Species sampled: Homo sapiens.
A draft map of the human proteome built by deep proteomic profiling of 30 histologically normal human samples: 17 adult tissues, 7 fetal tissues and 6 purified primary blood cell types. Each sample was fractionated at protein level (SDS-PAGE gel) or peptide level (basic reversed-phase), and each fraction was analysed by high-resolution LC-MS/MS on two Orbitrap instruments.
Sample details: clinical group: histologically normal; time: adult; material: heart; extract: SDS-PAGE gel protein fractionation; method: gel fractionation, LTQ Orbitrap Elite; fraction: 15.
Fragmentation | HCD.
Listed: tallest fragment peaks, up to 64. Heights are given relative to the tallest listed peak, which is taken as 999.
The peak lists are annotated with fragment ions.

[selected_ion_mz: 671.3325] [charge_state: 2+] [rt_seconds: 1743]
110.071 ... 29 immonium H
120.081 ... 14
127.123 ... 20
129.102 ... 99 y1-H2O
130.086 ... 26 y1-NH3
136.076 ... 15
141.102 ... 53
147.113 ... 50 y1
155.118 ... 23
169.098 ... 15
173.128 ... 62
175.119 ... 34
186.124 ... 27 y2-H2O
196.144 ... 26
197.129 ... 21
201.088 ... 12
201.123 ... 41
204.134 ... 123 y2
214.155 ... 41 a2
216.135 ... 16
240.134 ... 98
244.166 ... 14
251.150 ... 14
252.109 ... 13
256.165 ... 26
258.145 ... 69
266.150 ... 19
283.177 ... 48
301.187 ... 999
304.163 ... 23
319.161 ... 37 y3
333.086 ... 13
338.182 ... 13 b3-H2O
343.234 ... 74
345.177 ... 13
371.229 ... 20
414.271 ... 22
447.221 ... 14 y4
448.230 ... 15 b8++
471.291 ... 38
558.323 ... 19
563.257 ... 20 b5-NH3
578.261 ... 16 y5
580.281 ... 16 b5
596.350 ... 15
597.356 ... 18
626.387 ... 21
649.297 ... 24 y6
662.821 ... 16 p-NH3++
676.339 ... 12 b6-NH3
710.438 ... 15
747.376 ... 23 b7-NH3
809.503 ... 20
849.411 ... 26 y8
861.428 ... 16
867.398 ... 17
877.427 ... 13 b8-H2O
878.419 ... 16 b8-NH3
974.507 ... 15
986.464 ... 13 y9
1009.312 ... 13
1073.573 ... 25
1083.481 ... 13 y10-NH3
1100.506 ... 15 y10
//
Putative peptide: QINHSIAMQN(deam)GK - firm, 99%
PTMs: deamidation on N10 | Chemical formula: C55H92N18O19S | Theoretical neutral mass: 1340.6507 Da | Mass error: -0.2 ppm | Backbone bonds with an ion: 10 of 11 | Organism: Homo sapiens | Precursor neutral mass: 1340.650 Da